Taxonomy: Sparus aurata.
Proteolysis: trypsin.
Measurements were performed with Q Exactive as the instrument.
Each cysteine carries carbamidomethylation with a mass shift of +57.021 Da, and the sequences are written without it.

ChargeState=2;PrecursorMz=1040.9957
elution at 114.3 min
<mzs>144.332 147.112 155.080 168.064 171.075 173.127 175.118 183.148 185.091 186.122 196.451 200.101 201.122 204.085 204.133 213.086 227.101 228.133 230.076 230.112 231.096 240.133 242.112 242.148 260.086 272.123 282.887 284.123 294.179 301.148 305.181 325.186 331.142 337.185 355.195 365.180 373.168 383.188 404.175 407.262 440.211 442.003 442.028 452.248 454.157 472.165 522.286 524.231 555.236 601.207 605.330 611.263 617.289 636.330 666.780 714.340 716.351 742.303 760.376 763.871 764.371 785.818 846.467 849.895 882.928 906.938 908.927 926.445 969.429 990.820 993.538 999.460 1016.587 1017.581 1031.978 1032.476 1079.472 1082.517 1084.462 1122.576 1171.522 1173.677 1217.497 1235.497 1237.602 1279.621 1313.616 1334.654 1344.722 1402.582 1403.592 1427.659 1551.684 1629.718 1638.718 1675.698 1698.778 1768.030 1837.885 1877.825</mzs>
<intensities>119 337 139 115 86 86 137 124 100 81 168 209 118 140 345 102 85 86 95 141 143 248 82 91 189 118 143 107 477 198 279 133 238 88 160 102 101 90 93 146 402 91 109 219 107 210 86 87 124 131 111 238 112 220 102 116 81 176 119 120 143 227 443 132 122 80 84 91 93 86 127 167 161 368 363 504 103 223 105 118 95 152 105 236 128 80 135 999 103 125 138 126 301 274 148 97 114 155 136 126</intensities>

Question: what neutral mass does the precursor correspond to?
Taking the proton mass 1.00728 off the m/z and then multiplying by 2 gives 2079.977 Da.

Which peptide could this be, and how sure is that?
[-17.0265]-QATVGDVNTGRPGMFDFTGK
Estimated confidence: 0.99

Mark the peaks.
147.112: y1, 204.133: y2, 305.181: y3, 452.248: y4, 714.340: y6, 999.460: y9, 1313.616: y12, 1427.659: y13, 763.871: y14 2+, 1698.778: y16, 849.895: y16 2+, 284.123: b3, 383.188: b4, 440.211: b5, 555.236: b6, 1082.517: b11, 1629.718: b16, 1877.825: b18, 186.122: y2-H2O, 365.180: b4-H2O, 155.080: a2, 355.195: a4, 1031.978: p-H2O 2+, 1032.476: p-NH3 2+, 272.123: int(VGD), 373.168: int(TVGD), 764.371: y14 2+ isotope
Probable second peptide in the scan: ETSGDEKPDEFPINDIFK/2 at m/z 1040.99, with 231.096: b2, 294.179: y2, 407.262: y3, 522.286: y4, 636.330: y5, 846.467: y7, 993.538: y8, 1122.576: y9, 1235.497: b11, 1237.602: y10, 1334.654: y11